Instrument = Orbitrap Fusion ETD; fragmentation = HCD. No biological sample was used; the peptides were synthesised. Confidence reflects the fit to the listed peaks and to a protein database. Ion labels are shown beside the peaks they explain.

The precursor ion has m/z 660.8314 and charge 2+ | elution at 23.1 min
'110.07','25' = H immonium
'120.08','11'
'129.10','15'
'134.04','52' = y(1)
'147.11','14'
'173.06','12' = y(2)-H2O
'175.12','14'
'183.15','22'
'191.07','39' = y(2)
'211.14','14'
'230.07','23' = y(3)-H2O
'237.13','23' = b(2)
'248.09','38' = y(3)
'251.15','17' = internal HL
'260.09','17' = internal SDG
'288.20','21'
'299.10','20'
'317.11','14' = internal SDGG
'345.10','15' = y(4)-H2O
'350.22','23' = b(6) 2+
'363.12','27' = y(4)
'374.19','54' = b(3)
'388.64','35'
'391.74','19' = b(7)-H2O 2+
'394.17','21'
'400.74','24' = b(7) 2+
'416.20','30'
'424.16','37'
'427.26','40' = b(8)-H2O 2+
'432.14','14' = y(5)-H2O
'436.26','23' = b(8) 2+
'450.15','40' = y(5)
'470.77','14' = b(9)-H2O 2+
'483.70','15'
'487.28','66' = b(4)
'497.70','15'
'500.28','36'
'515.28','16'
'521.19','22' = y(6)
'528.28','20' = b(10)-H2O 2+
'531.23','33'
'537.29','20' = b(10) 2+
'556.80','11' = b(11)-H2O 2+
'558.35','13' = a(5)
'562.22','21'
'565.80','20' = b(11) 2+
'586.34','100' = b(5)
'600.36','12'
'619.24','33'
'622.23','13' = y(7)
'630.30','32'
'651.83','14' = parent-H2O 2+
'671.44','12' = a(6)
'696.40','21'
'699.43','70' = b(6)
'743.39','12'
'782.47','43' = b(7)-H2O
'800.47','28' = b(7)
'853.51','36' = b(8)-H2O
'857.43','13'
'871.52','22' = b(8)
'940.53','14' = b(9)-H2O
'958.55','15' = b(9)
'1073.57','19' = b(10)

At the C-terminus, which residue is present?
Residue: aspartate (D).

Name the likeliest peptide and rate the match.
VHHLVLTASDGGD 99%

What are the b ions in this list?
b2, b3, b4, b5, b6, b7, b8, b9, b10 and b11.